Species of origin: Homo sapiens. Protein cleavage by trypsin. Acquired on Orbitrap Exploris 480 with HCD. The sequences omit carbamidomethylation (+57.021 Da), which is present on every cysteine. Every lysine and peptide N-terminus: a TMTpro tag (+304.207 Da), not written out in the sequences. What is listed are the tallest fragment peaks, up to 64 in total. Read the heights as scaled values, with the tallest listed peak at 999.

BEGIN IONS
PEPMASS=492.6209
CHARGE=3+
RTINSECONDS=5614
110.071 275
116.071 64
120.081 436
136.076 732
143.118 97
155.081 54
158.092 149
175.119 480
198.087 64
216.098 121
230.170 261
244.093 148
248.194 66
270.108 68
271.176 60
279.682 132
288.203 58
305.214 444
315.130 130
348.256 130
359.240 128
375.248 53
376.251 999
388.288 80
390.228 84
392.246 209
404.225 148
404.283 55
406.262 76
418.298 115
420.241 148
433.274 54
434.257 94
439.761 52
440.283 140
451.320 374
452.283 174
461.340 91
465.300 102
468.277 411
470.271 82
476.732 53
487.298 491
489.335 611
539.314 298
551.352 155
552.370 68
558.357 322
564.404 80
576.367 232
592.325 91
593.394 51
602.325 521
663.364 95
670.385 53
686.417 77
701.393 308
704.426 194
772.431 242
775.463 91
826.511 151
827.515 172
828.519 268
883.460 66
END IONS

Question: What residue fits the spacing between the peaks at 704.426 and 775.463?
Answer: The peaks are 71.037 apart, matching alanine (A) with residue mass 71.037.

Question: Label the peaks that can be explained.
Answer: y1-NH3 at 158.092, y1 at 175.119, SQ-H2O internal at 198.087, SQ internal at 216.098, DQ internal at 244.093, y2-NH3 at 271.176, y2 at 288.203, intact tag at 305.214, DQA internal at 315.130, a1 at 348.256, y3 at 359.240, b1 at 376.251, a2 at 461.340, y4-NH3 at 470.271, y4 at 487.298, b2 at 489.335, b3-H2O at 558.357, b3 at 576.367, y5 at 602.325, b4-H2O at 686.417, y6 at 701.393, b4 at 704.426, y7 at 772.431, b5 at 775.463, y8-NH3 at 883.460

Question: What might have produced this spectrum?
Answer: AISQAVDQALR (almost certain, 99%)

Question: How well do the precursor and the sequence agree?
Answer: Against the calculated m/z of 492.6216, the error is -1.3 ppm.

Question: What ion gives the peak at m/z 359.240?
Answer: You are looking at y3 at m/z 359.240, which corresponds to the last 3 residues (ALR), charge 1+.

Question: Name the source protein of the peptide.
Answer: Alsin (ALS2, Q96Q42), residues 999 to 1009.